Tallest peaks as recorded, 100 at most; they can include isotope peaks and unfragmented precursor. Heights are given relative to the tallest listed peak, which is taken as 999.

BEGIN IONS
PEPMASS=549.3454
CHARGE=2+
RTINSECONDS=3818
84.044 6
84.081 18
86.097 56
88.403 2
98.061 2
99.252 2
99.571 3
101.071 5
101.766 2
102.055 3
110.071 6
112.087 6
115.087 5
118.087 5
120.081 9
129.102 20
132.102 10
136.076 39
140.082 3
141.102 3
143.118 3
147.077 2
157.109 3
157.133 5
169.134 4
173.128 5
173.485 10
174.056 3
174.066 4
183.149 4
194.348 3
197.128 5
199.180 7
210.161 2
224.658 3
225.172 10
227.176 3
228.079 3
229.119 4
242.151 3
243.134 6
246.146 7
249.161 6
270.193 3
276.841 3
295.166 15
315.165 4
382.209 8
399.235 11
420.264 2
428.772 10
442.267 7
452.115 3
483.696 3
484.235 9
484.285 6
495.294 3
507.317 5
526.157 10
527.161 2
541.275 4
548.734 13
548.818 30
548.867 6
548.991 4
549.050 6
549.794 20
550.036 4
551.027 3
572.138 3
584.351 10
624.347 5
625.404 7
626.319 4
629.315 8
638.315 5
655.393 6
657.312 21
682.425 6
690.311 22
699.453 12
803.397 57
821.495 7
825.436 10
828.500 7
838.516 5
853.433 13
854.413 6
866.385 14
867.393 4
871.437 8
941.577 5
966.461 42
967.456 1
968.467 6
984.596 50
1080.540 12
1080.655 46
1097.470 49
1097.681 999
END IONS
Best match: not identified
Observed mass: 1096.676 Da

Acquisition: Taxon: Homo sapiens. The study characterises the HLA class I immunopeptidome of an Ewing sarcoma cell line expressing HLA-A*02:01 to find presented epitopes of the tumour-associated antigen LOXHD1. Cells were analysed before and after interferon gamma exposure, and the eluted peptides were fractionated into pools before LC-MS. Conditions of this sample: run type: fraction series; strain: SK-N-MC expressing HLA-A*02:01; material: cells; health: Ewing sarcoma; treatment: untreated; extract: HLA class I peptides (bb7.2 immunoprecipitation); fraction: 6. Peptides analyzed as is, no protease digest. Spectra were acquired on Orbitrap Fusion.